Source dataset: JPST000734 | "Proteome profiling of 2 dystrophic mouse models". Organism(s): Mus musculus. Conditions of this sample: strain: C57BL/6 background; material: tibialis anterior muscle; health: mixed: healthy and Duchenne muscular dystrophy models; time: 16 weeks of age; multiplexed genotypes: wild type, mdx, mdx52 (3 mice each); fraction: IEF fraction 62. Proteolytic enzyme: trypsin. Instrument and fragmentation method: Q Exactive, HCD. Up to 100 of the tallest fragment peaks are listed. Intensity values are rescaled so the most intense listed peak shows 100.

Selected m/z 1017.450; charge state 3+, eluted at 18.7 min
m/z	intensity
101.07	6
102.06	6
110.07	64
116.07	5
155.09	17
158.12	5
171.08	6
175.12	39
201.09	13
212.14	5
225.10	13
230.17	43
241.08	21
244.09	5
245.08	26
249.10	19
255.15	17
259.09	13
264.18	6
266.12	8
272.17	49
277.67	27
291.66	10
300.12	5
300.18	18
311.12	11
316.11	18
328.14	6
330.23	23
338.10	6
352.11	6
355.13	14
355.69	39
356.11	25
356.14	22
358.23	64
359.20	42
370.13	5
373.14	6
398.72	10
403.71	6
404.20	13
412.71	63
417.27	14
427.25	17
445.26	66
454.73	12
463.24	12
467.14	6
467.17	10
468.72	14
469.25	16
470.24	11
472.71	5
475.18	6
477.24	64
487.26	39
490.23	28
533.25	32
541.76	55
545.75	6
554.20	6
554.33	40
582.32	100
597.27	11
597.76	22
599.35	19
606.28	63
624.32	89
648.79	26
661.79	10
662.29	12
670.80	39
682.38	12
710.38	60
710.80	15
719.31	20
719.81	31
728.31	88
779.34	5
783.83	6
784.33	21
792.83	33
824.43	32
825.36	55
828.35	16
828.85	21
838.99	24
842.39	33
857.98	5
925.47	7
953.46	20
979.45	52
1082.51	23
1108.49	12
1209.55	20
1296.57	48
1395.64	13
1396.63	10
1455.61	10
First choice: (+229.16)-QSHQNEEEEDEAVSTEHW(+31.99)HQSPR - 90%
PTMs: a TMT 6/10/11-plex tag on the N-terminus and dioxidation on W18
Elemental formula: C122[13C]4H185N38[15N]O50
Explained intensity: 86%
Bonds covered: 22 of 22
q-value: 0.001
Source protein: Histidine-rich calcium-binding protein (Hrc, Q9WVE4)
Residues: 389-411
Protein's organism: Mus musculus
Measured neutral mass: 3049.328 Da
Fragment matches: 101.07 (imm(Q)); 102.06 (imm(E)); 110.07 (imm(H)); 175.12 (y1); 201.09 (int EA); 225.10 (int SH); 230.17 (cleaved tag); 241.08 (int EE-H2O); 244.09 (int NE); 245.08 (int ED); 255.15 (y2-NH3); 259.09 (int EE); 266.12 (int HQ); 272.17 (y2); 291.66 (b3²⁺); 316.11 (int DEA); 328.14 (int HW(+31.99)-CO); 330.23 (a1); 355.13 (int NEE-H2O); 355.69 (b4²⁺); 356.14 (int HW(+31.99)); 358.23 (b1); 359.20 (y3); 373.14 (int NEE); 403.71 (b5-H2O²⁺); 404.20 (b5-NH3²⁺); 412.71 (b5²⁺); 417.27 (a2); 427.25 (b2-H2O); 445.26 (b2); 468.72 (b6-NH3²⁺); 469.25 (y4-H2O); 470.24 (y4-NH3); 477.24 (b6²⁺); 487.26 (y4); 490.23 (y7²⁺); 533.25 (b7-NH3²⁺); 541.76 (b7²⁺); 545.75 (y8-H2O²⁺); 554.33 (a3); 582.32 (b3); 597.27 (b8-H2O²⁺); 597.76 (b8-NH3²⁺); 606.28 (b8²⁺); 624.32 (y5); 648.79 (y10²⁺); 661.79 (b9-H2O²⁺); 662.29 (b9-NH3²⁺); 670.80 (b9²⁺); 682.38 (a4); 710.38 (b4); 719.31 (b10-H2O²⁺); 719.81 (b10-NH3²⁺); 728.31 (b10²⁺); 783.83 (b11-H2O²⁺); 784.33 (b11-NH3²⁺); 792.83 (b11²⁺); 824.43 (b5); 825.36 (y6-NH3); 828.35 (b12²⁺); 828.85 (b12²⁺ M+1); 842.39 (y6); 925.47 (a6); 953.46 (b6); 979.45 (y7); 1082.51 (b7); 1108.49 (y8); 1209.55 (y9); 1296.57 (y10); 1395.64 (y11)